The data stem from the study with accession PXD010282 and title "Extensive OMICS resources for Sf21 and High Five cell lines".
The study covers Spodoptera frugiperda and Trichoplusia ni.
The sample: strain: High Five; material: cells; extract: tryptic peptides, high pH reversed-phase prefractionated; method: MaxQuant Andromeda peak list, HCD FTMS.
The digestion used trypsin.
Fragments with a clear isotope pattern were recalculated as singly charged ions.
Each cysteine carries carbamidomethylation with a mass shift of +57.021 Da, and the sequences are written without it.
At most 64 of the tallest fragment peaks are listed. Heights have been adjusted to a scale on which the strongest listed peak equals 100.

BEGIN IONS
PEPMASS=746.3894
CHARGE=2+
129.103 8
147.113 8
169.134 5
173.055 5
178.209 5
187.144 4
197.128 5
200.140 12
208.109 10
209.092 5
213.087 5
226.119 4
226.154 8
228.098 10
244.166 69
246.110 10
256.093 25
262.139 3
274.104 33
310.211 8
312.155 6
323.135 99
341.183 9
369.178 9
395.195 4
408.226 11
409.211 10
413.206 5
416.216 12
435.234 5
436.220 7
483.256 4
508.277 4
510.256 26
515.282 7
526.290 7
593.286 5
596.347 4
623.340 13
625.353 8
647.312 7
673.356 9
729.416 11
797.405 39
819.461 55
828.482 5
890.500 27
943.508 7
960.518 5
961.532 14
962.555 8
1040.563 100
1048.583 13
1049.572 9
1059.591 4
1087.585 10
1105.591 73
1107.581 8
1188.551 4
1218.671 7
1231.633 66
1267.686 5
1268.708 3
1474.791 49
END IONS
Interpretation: DGTIGSAAPVITFDK, probability 0.99
Monoisotopic mass: 1490.7617 Da | Precursor mass error: +1.7 ppm | Intensity explained: 34% | Cleavages seen: 11 of 14 | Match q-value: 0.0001 | Observed mass: 1490.764 Da
What each peak is:
* 129.103 = y1-H2O
* 147.113 = y1
* 173.055 = b2
* 246.110 = a3
* 256.093 = b3-H2O
* 262.139 = y2
* 274.104 = b3
* 310.211 = internal-PVI
* 369.178 = b4-H2O
* 409.211 = y3
* 510.256 = y4
* 623.340 = y5
* 673.356 = internal-PVITFD
* 819.461 = y7
* 890.500 = y8
* 961.532 = y9
* 1087.585 = y11-H2O
* 1105.591 = y11
* 1218.671 = y12